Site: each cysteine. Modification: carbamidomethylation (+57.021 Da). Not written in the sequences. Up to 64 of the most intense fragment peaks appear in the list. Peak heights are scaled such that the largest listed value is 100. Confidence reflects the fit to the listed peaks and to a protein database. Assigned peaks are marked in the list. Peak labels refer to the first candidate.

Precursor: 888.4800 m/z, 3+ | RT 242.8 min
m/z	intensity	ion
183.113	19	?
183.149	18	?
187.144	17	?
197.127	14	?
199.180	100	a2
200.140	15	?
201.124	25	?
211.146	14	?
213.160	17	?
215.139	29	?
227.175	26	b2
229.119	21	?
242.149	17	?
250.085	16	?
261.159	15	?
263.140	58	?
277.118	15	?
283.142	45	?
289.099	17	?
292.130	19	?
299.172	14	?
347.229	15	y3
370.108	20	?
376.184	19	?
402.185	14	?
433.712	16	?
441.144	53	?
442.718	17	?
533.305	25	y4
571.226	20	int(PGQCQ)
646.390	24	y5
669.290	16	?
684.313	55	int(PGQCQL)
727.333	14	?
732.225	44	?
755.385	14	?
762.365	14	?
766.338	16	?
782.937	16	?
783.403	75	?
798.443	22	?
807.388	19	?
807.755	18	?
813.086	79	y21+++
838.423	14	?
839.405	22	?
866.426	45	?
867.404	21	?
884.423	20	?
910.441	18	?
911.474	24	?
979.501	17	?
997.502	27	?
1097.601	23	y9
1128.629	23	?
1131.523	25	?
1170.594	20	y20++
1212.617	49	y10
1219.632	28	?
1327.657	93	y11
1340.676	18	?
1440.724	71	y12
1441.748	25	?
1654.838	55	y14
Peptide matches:
1. LLPGQCQLVTLLDDNSLHLWSLK, probability 90%
Modifications: only the fixed ones; Calculated mass: 2662.4153 Da

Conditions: In terms of species, the sample is from Homo sapiens. Conditions of this sample: strain: OVISE; material: cultured cells; genotype: ARID1A mutant with tet-inducible wild-type ARID1A; treatment: doxycycline (ARID1A induction); dose: 1 µg/ml; time: 96 h; medium: RPMI 1640 with 10% fetal calf serum. The method of fragmentation was HCD.